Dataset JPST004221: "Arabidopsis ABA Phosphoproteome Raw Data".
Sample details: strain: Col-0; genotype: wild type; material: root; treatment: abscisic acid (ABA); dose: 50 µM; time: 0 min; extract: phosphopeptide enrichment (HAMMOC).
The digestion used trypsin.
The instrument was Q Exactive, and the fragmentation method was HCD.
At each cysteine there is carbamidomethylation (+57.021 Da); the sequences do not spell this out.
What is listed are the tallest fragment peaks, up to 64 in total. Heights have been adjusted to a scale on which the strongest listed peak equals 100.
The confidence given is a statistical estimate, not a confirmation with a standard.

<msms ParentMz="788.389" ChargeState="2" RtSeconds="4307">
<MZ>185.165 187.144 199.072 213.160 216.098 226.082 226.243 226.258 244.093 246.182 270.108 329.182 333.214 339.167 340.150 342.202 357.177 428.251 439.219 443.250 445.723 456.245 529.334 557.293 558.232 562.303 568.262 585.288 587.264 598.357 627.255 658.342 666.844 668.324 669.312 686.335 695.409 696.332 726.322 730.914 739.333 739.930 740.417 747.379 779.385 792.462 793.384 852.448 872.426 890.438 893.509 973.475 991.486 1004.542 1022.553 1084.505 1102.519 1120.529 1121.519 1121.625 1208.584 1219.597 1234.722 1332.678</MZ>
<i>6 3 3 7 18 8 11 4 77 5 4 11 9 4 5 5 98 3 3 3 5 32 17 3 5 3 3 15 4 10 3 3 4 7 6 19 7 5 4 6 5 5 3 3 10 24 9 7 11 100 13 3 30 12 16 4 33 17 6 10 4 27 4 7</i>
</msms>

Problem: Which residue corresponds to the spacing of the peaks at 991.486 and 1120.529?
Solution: The residue mass of glutamate (E) is 129.043, which matches the gap of 129.043.

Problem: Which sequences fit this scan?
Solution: NELVETPPS[+79.9663]PVSVK
Match probability: 99%

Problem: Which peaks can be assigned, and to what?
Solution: {"185.165": "internal LV-CO", "213.160": "internal LV", "216.098": "a2", "226.082": "b2-H2O", "244.093": "b2", "246.182": "y2", "329.182": "a3", "333.214": "y3", "339.167": "b3-H2O", "340.150": "b3-NH3", "342.202": "internal ELV", "357.177": "b3", "428.251": "a4", "439.219": "b4-NH3", "443.250": "internal LVET", "445.723": "y8(2+)", "456.245": "b4", "529.334": "y5", "557.293": "a5", "558.232": "internal PPS[+79.9663]PV", "568.262": "b5-NH3", "585.288": "b5", "598.357": "y6-H3PO4", "658.342": "a6", "666.844": "y12(2+)", "668.324": "b6-H2O", "669.312": "b6-NH3", "686.335": "b6", "695.409": "y7-H3PO4", "696.332": "y6", "779.385": "precursor-H2O(2+)", "792.462": "y8-H3PO4", "793.384": "y7", "872.426": "y8-H2O", "890.438": "y8", "893.509": "y9-H3PO4", "973.475": "y9-H2O", "991.486": "y9", "1022.553": "y10-H3PO4", "1102.519": "y10-H2O", "1120.529": "y10", "1121.625": "y11-H3PO4", "1219.597": "y11", "1332.678": "y12"}

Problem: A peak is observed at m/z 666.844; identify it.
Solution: m/z: 666.844 | Ion: y12(2+) | Description: the last 12 residues (LVETPPSPVSVK), charge 2+